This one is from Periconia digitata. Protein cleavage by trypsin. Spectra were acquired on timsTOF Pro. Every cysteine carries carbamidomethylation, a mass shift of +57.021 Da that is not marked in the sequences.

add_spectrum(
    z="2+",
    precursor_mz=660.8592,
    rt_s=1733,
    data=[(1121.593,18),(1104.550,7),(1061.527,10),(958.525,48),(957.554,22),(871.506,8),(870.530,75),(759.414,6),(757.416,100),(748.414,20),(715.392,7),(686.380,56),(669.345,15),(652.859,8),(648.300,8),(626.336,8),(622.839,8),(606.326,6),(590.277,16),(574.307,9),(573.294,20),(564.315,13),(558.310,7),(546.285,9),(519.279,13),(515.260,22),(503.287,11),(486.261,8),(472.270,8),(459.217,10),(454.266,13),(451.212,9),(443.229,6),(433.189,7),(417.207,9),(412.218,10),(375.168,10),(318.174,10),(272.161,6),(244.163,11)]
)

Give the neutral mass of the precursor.
Result 1319.704 Da; calc: (m/z − 1.00728) × 2.

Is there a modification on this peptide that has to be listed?
No modification to report.

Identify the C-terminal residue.
Lysine (K)

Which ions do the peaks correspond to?
244.163 (y2 +PK) | 486.261 (y5 +GNA) | 573.294 (y6 +S) | 686.380 (y7 +L) | 757.416 (y8 +A) | 451.212 (b4) | 748.414 (b7 +LAL) | 412.218 (y4-NH3) | 669.345 (y7-NH3) | 546.285 (b5-H2O)

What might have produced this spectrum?
SLYSLALSGNAPK
Certainty: 0.99

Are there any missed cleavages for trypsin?
No, none.

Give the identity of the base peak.
Identity of m/z 757.416: y8 - the last 8 residues (ALSGNAPK), charge 1+.

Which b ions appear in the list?
b4 and b7.

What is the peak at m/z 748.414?
The ion b7 gives the peak at m/z 748.414; it corresponds to the first 7 residues (SLYSLAL), charge 1+.